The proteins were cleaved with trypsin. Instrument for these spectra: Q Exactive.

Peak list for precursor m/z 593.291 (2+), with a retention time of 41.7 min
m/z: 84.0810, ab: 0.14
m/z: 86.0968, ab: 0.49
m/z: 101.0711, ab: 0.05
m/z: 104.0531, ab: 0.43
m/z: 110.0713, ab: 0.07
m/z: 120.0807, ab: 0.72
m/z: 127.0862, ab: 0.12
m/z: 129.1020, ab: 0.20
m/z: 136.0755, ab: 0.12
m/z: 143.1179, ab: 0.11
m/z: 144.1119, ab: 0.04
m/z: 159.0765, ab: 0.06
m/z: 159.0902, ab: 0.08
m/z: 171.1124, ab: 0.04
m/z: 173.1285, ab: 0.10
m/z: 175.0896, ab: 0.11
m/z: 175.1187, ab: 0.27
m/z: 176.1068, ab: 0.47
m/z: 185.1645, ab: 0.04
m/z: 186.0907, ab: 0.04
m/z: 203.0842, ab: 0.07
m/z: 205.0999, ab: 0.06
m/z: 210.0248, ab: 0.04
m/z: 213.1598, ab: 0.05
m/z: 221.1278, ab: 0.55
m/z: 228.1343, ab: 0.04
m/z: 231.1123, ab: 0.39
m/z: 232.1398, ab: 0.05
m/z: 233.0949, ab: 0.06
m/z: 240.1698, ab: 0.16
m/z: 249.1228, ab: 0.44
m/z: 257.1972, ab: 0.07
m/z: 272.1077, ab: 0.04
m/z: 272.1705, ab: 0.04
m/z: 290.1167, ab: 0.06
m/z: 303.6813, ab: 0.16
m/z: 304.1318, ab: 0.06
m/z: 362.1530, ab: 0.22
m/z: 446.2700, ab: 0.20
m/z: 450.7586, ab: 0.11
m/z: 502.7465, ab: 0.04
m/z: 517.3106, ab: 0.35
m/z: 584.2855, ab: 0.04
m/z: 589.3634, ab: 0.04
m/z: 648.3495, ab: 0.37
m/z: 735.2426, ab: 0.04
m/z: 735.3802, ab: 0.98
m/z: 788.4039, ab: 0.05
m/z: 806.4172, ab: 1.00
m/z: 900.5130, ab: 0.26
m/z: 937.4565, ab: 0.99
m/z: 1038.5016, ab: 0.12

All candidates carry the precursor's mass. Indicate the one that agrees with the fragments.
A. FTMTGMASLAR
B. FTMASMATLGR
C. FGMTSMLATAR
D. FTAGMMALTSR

B = FTMASMATLGR. Matched b and y ion counts: 8 for A, 10 for B, 3 for C and 4 for D.

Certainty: very strong
Identified fragments: 175.1187 [y1], 232.1398 [y2], 446.2700 [y4], 517.3106 [y5], 648.3495 [y6], 735.3802 [y7], 806.4172 [y8], 937.4565 [y9], 1038.5016 [y10], 249.1228 [b2], 788.4039 [y8-H2O], 231.1123 [b2-H2O], 362.1530 [b3-H2O], 221.1278 [a2], 584.2855 [parent-H2O²⁺], 143.1179 [int LG-CO], 159.0765 [int AS], 171.1124 [int LG], 175.0896 [int MA-CO], 203.0842 [int MA], 205.0999 [int TM-CO], 233.0949 [int TM], 272.1077 [int MAS-H2O], 290.1167 [int MAS], 304.1318 [int TMA], 86.0968 [immonium L/I], 104.0531 [immonium M], 120.0807 [immonium F]